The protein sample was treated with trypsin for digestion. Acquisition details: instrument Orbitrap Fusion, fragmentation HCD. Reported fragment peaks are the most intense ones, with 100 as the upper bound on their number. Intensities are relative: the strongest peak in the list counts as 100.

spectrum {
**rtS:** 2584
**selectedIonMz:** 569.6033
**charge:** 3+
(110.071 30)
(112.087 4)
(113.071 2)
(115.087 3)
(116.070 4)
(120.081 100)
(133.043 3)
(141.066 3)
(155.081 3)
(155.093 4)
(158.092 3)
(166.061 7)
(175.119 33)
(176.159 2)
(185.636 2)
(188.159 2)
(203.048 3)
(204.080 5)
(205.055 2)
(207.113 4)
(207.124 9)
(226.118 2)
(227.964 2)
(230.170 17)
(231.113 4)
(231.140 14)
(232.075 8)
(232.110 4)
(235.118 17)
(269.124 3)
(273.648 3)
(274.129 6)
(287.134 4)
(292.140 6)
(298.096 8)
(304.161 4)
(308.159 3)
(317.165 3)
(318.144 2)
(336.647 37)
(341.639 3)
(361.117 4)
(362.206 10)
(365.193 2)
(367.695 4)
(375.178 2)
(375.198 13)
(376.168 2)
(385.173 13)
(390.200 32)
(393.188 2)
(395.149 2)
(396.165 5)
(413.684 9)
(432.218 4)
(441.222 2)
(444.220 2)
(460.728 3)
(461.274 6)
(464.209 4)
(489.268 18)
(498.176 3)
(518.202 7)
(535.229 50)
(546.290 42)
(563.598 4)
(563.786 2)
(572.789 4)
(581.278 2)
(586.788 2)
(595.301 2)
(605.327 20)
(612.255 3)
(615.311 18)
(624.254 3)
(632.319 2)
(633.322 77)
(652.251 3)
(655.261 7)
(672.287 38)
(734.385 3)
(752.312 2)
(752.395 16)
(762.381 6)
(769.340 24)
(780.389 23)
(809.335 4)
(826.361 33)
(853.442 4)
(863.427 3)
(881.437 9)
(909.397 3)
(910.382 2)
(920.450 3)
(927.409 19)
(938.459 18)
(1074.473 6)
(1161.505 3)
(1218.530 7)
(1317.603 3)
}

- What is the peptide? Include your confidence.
  [+229.1629]-C[+57.0215]VGSFTGPHC[+57.0215]AER
Estimated confidence: 99%
Not ruled out: none

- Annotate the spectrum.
  H immonium: 110.071
R-NH3 immonium: 112.087
F immonium: 120.081
C(cam) immonium: 133.043
internal-GP: 155.081
y1-NH3: 158.092
y1: 175.119
internal-C[+57.0215]A-CO: 204.080
internal-PH-CO: 207.124
whole tag: 230.170
internal-C[+57.0215]A: 232.075
internal-PH: 235.118
y2-NH3: 287.134
internal-GPH: 292.140
internal-HC[+57.0215]: 298.096
y2: 304.161
y5²⁺: 336.647
internal-C[+57.0215]AE: 361.117
a1: 362.206
y3: 375.198
y6-H2O²⁺: 376.168
y6²⁺: 385.173
b1: 390.200
internal-TGPH: 393.188
internal-PHC[+57.0215]: 395.149
y7²⁺: 413.684
a2: 461.274
y8²⁺: 464.209
b2: 489.268
internal-HC[+57.0215]AE: 498.176
y4-NH3: 518.202
y4: 535.229
b3: 546.290
precursor-H2O³⁺: 563.598
b9²⁺: 586.788
a4: 605.327
b4-H2O: 615.311
b4: 633.322
y5-NH3: 655.261
y5: 672.287
y6-NH3: 752.312
a5: 752.395
b5-H2O: 762.381
y6: 769.340
b5: 780.389
y7-NH3: 809.335
y7: 826.361
a6: 853.442
b6-H2O: 863.427
b6: 881.437
y8-H2O: 909.397
y8-NH3: 910.382
b7-H2O: 920.450
y8: 927.409
b7: 938.459
y9: 1074.473
y10: 1161.505
y11: 1218.530
y12: 1317.603

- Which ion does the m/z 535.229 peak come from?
  The signal at m/z 535.229 is annotated y4: the last 4 residues (CAER), charge 1+.

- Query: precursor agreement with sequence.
  Calc. m/z 569.6029, error +0.8 ppm.

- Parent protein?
  Uninflatable, isoform C (uif, E1JHA6), residues 3432 to 3444.